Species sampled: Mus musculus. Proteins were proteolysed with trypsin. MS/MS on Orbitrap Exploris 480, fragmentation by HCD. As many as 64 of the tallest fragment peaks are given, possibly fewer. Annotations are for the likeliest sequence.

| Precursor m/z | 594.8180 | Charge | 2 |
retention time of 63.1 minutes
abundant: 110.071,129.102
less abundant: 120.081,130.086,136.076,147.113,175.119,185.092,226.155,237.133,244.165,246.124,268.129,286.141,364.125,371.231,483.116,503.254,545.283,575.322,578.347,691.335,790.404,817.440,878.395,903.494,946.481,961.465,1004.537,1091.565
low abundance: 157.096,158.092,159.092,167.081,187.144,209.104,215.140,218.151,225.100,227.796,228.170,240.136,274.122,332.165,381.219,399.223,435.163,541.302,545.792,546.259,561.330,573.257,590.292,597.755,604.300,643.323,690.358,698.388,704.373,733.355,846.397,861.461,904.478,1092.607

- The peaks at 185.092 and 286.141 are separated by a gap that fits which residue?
  Gap: 101.049 | Match: threonine (T) | Residue mass: 101.048

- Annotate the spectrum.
  175.119 y1+, 503.254 y5+, 604.300 y6+, 691.335 y7+, 790.404 y8+, 903.494 y9+, 1004.537 y10+, 1091.565 y11+, 185.092 b2+, 286.141 b3+, 399.223 b4+, 158.092 y1-NH3+, 167.081 b2-H2O+, 268.129 b3-H2O+, 381.219 b4-H2O+, 157.096 a2+, 371.231 a4+

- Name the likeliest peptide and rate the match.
  PSTLVSTGPSSR (confident)

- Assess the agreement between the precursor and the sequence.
  The error is +5.7 ppm, given a calculated m/z of 594.8146.

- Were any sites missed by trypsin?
  Missed cleavages: none.

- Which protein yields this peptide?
  Microtubule-associated protein 4 (Map4, P27546), residues 786 to 797.

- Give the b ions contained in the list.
  b2, b3 and b4.